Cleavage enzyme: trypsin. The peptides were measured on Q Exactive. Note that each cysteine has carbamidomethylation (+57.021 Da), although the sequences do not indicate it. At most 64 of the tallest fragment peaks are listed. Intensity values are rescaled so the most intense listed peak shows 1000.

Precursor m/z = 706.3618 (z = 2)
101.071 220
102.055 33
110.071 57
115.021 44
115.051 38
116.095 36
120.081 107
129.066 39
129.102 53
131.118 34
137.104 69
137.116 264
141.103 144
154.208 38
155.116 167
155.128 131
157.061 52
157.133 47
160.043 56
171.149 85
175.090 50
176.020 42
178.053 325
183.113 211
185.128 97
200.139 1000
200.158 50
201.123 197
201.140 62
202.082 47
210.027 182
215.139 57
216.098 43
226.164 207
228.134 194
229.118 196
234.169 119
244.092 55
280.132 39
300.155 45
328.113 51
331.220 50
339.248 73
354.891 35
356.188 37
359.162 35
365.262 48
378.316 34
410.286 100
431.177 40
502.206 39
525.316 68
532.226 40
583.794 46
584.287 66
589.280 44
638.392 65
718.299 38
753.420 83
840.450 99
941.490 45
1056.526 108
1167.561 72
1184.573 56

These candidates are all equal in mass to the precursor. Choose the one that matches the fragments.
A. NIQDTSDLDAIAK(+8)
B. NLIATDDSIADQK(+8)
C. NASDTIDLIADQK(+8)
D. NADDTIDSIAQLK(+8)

Option A.

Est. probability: 99%
Peak identities: 101.071: imm(Q); 137.116: y1-H2O; 155.128: y1; 200.139: a2; 201.140: a2 isotope; 226.164: y2; 228.134: b2; 300.155: internal-LDA; 339.248: y3; 356.188: b3; 410.286: y4; 431.177: internal-SDLD; 525.316: y5; 583.794: y11-H2O++; 584.287: y11-NH3++; 638.392: y6; 753.420: y7; 840.450: y8; 941.490: y9; 1056.526: y10; 1167.561: y11-NH3; 1184.573: y11